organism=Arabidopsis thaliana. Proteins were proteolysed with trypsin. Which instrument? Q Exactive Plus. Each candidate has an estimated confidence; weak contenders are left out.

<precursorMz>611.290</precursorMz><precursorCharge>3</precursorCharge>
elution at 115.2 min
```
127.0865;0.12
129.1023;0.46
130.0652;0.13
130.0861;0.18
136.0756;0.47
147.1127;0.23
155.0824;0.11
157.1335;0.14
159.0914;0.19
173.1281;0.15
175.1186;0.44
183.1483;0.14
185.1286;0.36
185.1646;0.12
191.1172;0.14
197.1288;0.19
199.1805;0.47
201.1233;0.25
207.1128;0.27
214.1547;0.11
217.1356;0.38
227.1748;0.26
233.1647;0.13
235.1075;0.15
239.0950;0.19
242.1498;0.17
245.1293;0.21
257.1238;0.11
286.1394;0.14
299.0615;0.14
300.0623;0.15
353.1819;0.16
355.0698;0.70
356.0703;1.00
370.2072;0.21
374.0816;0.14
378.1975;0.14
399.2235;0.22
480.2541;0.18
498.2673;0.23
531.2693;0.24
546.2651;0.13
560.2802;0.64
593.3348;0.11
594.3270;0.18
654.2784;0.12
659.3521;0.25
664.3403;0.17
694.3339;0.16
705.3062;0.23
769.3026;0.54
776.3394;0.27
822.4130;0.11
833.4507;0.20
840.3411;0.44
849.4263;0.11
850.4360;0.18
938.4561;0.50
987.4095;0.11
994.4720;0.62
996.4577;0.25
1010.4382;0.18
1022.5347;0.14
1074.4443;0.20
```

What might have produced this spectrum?
QIQQLFSFADEM[Oxidation]SGSK - high, 99%

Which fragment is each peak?
mz,ion
769.3026,y7
129.1023,y1-H2O
840.3411,y8
776.3394,y8-CH4SO
705.3062,y7-CH4SO
147.1127,y1
498.2673,b4
370.2072,b3
1074.4443,y10
1010.4382,y10-CH4SO
130.0861,y1-NH3
480.2541,b4-H2O
594.3270,b5-NH3
242.1498,b2
353.1819,b3-NH3
378.1975,y4
654.2784,y6
987.4095,y9
214.1547,a2
593.3348,b5-H2O

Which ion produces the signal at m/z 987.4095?
m/z 987.4095 corresponds to y9, i.e. the last 9 residues (FADEMSGSK), charge 1+.

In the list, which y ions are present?
y1, y4, y6, y7, y8, y9 and y10.

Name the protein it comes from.
Uncharacterized protein At2g15860 (Q9XIL7), residues 315 to 330; it is shared, with other genes numbering 2.